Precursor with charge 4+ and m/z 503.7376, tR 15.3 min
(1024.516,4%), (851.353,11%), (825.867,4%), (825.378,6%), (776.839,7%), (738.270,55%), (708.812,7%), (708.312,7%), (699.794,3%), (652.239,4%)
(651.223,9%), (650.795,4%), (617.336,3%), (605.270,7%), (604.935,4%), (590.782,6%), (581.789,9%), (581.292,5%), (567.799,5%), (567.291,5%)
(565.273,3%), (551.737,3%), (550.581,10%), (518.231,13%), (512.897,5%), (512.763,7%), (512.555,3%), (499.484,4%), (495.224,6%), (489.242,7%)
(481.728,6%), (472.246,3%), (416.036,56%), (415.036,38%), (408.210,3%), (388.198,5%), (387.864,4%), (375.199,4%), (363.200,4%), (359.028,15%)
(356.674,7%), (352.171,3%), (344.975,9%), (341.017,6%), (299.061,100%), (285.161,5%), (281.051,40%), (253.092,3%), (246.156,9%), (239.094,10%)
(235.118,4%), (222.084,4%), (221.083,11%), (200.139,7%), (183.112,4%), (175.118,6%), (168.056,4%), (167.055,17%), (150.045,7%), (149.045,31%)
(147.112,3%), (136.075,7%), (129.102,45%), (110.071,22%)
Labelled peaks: 175.118 -> y1, 246.156 -> y2, 375.199 -> y3, 738.270 -> y6, 851.353 -> y7, 650.795 -> y11^2, 708.312 -> y12^2, 776.839 -> y13^2, 518.231 -> y13^3, 550.581 -> y14^3, 604.935 -> y15^3, 200.139 -> b2, 363.200 -> b3, 356.674 -> b6^2, 1024.516 -> b9, 512.763 -> b9^2, 581.292 -> b10^2, 387.864 -> b10^3, 699.794 -> y12-NH3^2, 183.112 -> b2-NH3, 499.484 -> parent-NH3^4, 110.071 -> H immonium, 136.075 -> Y immonium, 388.198 -> b10^3+i, 605.270 -> y15^3+i, 708.812 -> y12^2+i
Top hit: AKYPHDVVNHLSC(cm)DEAR - 0.99
PTMs: carboxymethylation on C13; Chemical formula: C85H130N26O29S; Theoretical neutral mass: 2010.9218 Da; Share of listed intensity explained: 31%; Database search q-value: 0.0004; Protein: Sperm acrosome-associated protein 9 (SPACA9, Q96E40); Organism: Homo sapiens; Residues whose order the peaks leave open: A1-K2, V7-N9, S12-D14

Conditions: The sample comes from Homo sapiens. Conditions of this sample: material: sperm; extract: acid-extracted protamines, gel bands of protamine 1 and 2. Proteins were cut into peptides with trypsin. The mass spectrometer used for acquisition was Orbitrap Fusion Lumos.